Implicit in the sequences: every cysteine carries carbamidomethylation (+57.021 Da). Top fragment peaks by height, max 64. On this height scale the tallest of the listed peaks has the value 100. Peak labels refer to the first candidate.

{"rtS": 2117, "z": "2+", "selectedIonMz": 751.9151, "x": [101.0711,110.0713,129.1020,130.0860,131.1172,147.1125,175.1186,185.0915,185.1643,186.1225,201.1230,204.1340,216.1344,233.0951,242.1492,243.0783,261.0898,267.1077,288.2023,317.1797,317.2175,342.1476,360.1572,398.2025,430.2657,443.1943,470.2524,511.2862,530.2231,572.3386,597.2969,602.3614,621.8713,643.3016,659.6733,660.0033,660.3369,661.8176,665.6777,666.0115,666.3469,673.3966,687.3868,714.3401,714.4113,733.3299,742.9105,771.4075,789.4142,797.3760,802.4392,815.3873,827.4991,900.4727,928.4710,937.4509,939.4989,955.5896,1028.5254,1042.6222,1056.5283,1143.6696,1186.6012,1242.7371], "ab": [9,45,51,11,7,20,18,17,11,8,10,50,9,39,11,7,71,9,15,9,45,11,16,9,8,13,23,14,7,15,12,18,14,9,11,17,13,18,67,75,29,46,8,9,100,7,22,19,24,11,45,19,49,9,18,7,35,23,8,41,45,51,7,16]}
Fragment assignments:
ion	m/z
y1 +K	147.1125
y2 +G	204.1340
y3 +L	317.2175
y7	714.4113
y8 +L	827.4991
y9 +K	955.5896
y10 +S	1042.6222
y11 +T	1143.6696
y11(2+)	572.3386
y12 +V	1242.7371
y12(2+)	621.8713
y13(2+) +M	687.3868
b2 +EM	261.0898
b3 +V	360.1572
b7	789.4142
b11	1186.6012
y1-H2O	129.1020
y1-NH3	130.0860
y2-H2O	186.1225
b2-H2O	243.0783
b3-H2O	342.1476
b4-H2O	443.1943
b5-H2O	530.2231
b7-H2O	771.4075
a2	233.0951
precursor-H2O(2+)	742.9105
VT internal	201.1230
SK internal	216.1344
TSK internal	317.1797
PNSV internal	398.2025
TSKL internal	430.2657
PNSVL internal	511.2862
Best match: EMVTSKLPNSVLGK
Match confidence: 99%
PTMs: none
Elemental formula: C65H115N17O21S
Calculated monoisotopic mass: 1501.8174 Da
Source protein: EH domain-containing protein 4 (EHD4, Q9H223)
Residues: 473-486
Species: Homo sapiens
Neutral mass: 1501.816 Da
Order not shown by the fragments: P8-V11

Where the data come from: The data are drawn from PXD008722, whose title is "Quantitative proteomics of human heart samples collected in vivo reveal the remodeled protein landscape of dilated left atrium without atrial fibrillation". The sample was prepared from Homo sapiens. The digesting enzyme was trypsin. Instrument and fragmentation method: Q Exactive, HCD.